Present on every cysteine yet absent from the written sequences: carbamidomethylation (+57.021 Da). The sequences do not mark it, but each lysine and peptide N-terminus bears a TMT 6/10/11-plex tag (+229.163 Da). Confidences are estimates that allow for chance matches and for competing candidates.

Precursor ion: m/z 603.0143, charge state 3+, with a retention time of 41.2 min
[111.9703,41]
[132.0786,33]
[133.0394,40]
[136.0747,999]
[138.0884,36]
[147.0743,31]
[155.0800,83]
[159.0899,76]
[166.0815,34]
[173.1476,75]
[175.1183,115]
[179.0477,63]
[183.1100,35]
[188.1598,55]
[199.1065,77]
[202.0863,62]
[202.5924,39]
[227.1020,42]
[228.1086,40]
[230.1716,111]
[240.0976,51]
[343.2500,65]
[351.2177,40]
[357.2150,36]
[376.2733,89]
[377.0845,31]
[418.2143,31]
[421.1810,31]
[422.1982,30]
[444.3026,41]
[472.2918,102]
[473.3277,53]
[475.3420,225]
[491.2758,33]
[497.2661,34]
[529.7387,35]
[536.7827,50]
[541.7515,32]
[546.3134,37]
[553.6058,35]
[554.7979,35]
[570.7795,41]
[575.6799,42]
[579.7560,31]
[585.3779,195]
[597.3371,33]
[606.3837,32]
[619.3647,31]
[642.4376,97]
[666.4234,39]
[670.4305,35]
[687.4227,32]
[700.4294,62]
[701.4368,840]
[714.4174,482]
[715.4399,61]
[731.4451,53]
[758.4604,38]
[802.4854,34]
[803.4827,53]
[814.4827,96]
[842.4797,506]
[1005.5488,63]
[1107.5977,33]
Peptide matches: {"ELIEQYTPEVK": 0.98}
PTMs: only the fixed ones | Share of listed intensity explained: 63% | Bond coverage: 8 of 10 | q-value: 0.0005 | Precursor neutral mass: 1806.021 Da
Interpreted peaks: 136.0747 [imm Y], 199.1065 [int. TP], 227.1020 [int. PE], 351.2177 [y4^2], 376.2733 [y1], 444.3026 [a2], 472.2918 [b2], 475.3420 [y2], 585.3779 [b3], 597.3371 [precursor-17^3], 701.4368 [y4], 714.4174 [b4], 802.4854 [y5], 814.4827 [a5], 842.4797 [b5], 1005.5488 [b6]

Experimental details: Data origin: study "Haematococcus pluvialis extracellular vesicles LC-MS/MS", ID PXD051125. Experimental condition: organism: Haematococcus pluvialis; material: extracellular vesicles from culture medium; treatment: high light (350 µmol/m2/s) and sodium acetate (45 mM) stress; extract: exosome protein extraction kit, tryptic peptides; method: TMT labelling, HPLC fractionation, LC-MS/MS. Proteins were subjected to digestion with trypsin.